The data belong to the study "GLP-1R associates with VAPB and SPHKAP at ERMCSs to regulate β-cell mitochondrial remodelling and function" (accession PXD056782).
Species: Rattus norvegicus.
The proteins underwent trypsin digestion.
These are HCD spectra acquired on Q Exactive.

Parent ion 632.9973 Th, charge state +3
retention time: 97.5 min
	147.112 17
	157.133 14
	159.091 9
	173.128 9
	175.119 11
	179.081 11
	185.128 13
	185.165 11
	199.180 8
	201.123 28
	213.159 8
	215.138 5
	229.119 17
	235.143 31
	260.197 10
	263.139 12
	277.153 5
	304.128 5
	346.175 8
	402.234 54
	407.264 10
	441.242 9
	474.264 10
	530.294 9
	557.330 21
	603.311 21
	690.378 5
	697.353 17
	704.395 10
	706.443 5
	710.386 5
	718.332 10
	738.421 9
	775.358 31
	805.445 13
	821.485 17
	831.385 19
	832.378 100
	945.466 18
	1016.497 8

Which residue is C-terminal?
Lysine (K)

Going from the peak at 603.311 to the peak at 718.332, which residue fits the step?
Delta = 115.021; match: asparagine (N) with deamidation (residue mass 115.027).

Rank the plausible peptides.
YVASYLLAALGGN[Deamidated]SNPSAK (90%); YVASYLLAALGGNSN[Deamidated]PSAK (5%)

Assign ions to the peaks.
147.112: y1 | 402.234: y4 | 603.311: y6 | 718.332: y7 | 775.358: y8 | 832.378: y9 | 945.466: y10 | 1016.497: y11 | 263.139: b2 | 697.353: b6 | 201.123: y2-NH3 | 235.143: a2 | 157.133: LA-CO internal | 185.128: LA internal | 277.153: YL internal